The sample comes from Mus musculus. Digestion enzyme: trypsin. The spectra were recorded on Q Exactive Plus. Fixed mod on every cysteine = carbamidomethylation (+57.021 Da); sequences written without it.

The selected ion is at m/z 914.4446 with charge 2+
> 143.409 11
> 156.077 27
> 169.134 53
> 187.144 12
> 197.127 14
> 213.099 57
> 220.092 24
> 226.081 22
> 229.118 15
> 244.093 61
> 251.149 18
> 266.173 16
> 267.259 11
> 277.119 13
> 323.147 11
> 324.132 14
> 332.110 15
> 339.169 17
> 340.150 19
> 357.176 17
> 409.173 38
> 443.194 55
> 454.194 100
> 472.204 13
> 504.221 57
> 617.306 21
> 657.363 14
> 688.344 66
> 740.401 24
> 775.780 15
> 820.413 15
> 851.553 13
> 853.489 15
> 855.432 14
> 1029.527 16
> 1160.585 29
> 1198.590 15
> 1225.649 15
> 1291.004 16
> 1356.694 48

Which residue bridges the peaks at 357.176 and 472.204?
A gap of 115.028 fits aspartate (D), residue mass 115.027.

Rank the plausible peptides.
QDLDPVMDLLALYQGH, 0.90

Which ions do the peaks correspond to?
156.077 [y(1)] | 169.134 [int(PV-CO)] | 197.127 [int(PV)] | 213.099 [y(2)] | 226.081 [b(2)-H2O] | 229.118 [int(DL)] | 244.093 [b(2)] | 323.147 [y(3)-H2O] | 324.132 [y(3)-NH3] | 339.169 [b(3)-H2O] | 340.150 [b(3)-NH3] | 357.176 [b(3)] | 443.194 [int(DPVM)] | 454.194 [b(4)-H2O] | 472.204 [b(4)] | 504.221 [y(4)] | 617.306 [y(5)] | 688.344 [y(6)] | 1029.527 [y(9)] | 1160.585 [y(10)] | 1356.694 [y(12)]